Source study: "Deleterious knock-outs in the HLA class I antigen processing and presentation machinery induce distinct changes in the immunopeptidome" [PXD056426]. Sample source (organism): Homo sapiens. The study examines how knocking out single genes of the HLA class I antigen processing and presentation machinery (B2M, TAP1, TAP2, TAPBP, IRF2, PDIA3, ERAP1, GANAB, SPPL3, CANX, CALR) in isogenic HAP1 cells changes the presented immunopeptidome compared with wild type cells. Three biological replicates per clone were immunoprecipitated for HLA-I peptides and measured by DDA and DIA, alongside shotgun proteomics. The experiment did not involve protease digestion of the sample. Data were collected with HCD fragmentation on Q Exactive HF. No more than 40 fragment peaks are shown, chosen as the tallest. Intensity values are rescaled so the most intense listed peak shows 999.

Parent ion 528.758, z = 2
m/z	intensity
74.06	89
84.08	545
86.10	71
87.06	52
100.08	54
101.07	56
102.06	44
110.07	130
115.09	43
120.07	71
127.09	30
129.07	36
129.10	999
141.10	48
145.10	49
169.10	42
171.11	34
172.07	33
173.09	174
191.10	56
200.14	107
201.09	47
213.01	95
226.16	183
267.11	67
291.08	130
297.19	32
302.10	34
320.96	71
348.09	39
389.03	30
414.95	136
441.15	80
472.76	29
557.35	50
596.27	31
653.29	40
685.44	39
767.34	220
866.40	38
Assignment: HEISEGNVAT, confident, 99%
PTMs: none | Theoretical neutral mass: 1055.4884 Da | Backbone bonds with an ion: 6 of 9 | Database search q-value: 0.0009 | From protein: SWI/SNF complex subunit SMARCC1 (SMARCC1, Q92922) | Protein's organism: Homo sapiens | Precursor neutral mass: 1055.501 Da
Peaks accounted for: 120.07 is y1+; 191.10 is y2+; 267.11 is b2+; 596.27 is b5+; 653.29 is b6+; 767.34 is b7+; 866.40 is b8+; 102.06 is y1-H2O+; 173.09 is y2-H2O+; 74.06 is T immonium; 86.10 is L/I immonium; 87.06 is N immonium; 110.07 is H immonium